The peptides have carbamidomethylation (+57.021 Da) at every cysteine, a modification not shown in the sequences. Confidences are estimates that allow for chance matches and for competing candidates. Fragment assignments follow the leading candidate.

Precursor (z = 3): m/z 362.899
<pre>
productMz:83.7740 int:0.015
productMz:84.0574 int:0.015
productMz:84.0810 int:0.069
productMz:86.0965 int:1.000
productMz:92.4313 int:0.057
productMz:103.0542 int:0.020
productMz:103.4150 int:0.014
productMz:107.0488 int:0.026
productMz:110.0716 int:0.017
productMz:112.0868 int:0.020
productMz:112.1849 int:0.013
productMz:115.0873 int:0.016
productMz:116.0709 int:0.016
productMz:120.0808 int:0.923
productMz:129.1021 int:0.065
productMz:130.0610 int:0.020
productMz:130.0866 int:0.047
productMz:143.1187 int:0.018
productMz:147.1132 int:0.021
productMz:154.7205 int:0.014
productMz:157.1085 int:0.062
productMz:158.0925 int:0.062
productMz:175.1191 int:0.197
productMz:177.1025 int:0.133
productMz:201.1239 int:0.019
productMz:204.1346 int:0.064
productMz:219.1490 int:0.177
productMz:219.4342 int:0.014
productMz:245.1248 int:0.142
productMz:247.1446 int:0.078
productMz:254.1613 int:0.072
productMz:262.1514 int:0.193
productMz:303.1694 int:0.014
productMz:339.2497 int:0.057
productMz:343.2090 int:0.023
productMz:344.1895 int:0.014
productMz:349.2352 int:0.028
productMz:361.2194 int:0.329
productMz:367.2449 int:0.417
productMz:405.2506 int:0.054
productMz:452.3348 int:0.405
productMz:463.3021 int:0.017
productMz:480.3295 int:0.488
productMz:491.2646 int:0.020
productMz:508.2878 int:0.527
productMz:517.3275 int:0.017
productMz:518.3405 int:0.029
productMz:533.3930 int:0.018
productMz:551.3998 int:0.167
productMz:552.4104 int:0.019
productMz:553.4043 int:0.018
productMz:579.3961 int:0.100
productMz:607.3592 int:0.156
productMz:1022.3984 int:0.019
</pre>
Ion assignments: 175.1191: y1 | 262.1514: y2 | 361.2194: y3 | 508.2878: y4 | 607.3592: y5 | 254.1613: b2 | 367.2449: b3 | 480.3295: b4 | 579.3961: b5 | 157.1085: y1-H2O | 158.0925: y1-NH3 | 245.1248: y2-NH3 | 343.2090: y3-H2O | 344.1895: y3-NH3 | 491.2646: y4-NH3 | 349.2352: b3-H2O | 463.3021: b4-NH3 | 339.2497: a3 | 452.3348: a4 | 551.3998: a5 | 219.1490: internal VF-CO | 247.1446: internal VF | 86.0965: immonium L/I | 112.0868: immonium R-NH3 | 120.0808: immonium F
Putative peptide: RPLIVFVSR [almost certain, 99%]
Mods: none
Explained intensity: 87%
Order not shown by the fragments: R1-P2

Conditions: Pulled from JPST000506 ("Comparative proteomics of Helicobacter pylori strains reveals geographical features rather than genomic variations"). Sample details: organism: Helicobacter pylori. Digested with trypsin.